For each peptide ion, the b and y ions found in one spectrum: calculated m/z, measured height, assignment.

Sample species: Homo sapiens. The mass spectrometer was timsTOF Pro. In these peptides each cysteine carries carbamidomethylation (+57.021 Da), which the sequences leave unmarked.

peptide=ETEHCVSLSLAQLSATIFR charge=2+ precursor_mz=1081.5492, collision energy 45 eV
360.140:49 b3;
497.199:100 b4;
536.319:42 y4;
607.356:40 y5;
657.230:18 b5;
694.388:51 y6;
756.298:45 b6;
843.330:78 b7;
935.531:18 y8;
956.414:49 b8;
1006.568:53 y9;
1043.446:84 b9;
1156.530:25 b10;
1206.684:100 y11;
1319.768:44 y12;
1468.710:18 b13;
1505.869:40 y14

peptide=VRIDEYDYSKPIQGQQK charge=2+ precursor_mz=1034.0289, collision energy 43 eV
256.177:97 b2;
460.251:71 y4;
484.288:17 b4;
613.330:100 b5;
776.394:86 b6;
798.447:38 y7;
891.421:15 b7;
926.542:15 y8;
1054.484:35 b8;
1176.637:80 y10;
1269.611:61 b10

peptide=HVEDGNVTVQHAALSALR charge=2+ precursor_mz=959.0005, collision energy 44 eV
237.135:54 b2;
366.177:89 b3;
446.272:72 y4;
481.204:72 b4;
559.356:84 y5;
630.393:43 y6;
652.269:89 b6;
701.430:71 y7;
751.337:100 b7;
838.489:90 y8;
852.385:93 b8;
951.453:18 b9;
966.548:57 y9;
1065.616:41 y10;
1079.512:57 b10;
1166.664:56 y11;
1216.571:16 b11;
1287.608:85 b12;
1358.645:93 b13;
1680.866:85 y16

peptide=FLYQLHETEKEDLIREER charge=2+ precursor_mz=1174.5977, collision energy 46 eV
552.282:24 b4;
815.473:69 y6;
930.500:100 y7;
931.467:20 b7;
1187.638:20 y9

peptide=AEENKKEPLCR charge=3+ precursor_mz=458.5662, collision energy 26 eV
273.147:34 y4++;
335.150:5 y2;
401.716:22 y6++;
415.206:17 b7++;
448.234:20 y3;
465.763:14 y7++;
522.785:24 y8++;
545.286:100 y4;
572.267:4 b5;
587.306:24 y9++;
651.827:20 y10++;
674.329:38 y5;
700.362:26 b6;
802.424:15 y6;
829.405:8 b7;
930.519:5 y7

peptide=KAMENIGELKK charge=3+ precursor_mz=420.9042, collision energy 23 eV
200.139:40 b2;
275.208:23 y2;
331.180:40 b3;
388.292:6 y3;
460.222:26 b4;
517.334:19 y4;
531.287:29 y9++;
566.805:38 y10++;
574.265:43 b5;
574.356:100 y5;
687.440:23 y6;
801.483:38 y7;
1061.566:6 y9

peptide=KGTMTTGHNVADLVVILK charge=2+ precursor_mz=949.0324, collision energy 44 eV
260.197:79 y2;
373.281:69 y3;
418.212:67 b4;
472.349:100 y4;
519.260:57 b5;
571.418:13 y5;
620.307:45 b6;
677.329:84 b7;
684.502:13 y6;
799.529:45 y7;
814.388:53 b8;
870.566:56 y8;
928.431:12 b9;
1027.499:43 b10;
1098.536:39 b11;
1213.563:14 b12;
1220.736:71 y11;
1425.715:49 b14;
1524.784:53 b15

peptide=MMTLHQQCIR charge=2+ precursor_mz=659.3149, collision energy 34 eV
263.088:9 b2;
364.136:37 b3;
448.234:44 y3;
576.292:100 y4;
614.279:8 b5;
704.351:52 y5;
742.337:12 b6;
841.410:28 y6;
870.396:20 b7;
954.494:10 y7;
1055.542:30 y8;
1186.582:8 y9

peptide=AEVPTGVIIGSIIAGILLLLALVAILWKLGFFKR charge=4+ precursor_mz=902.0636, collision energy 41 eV
299.179:21 y4++;
300.155:23 b3;
450.282:35 y3;
555.277:17 b6;
654.346:100 b7;
654.372:29 y5;
654.403:46 y10++;
689.922:9 y11++;
767.430:20 b8;
767.456:21 y6;
795.998:40 y13++;
831.516:58 y14++;
880.514:11 b9;
888.058:50 y15++;
895.551:34 y7;
944.600:9 y16++;
1001.142:21 y17++;
1057.684:31 y18++;
1142.737:12 y20++;
1178.256:17 y21++;
1378.794:24 b15

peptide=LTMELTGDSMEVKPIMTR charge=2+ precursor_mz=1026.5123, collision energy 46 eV
215.139:65 b2;
346.180:7 b3;
407.207:33 y3;
475.222:40 b4;
520.291:15 y4;
588.306:9 b5;
617.344:100 y5;
689.354:56 b6;
745.439:44 y6;
746.375:14 b7;
844.507:38 y7;
861.402:25 b8;
948.434:7 b9;
973.550:32 y8;
1104.590:34 y9;
1191.622:14 y10;
1208.517:9 b11;
1306.649:7 y11;
1363.671:7 y12;
1464.719:13 y13;
1577.803:7 y14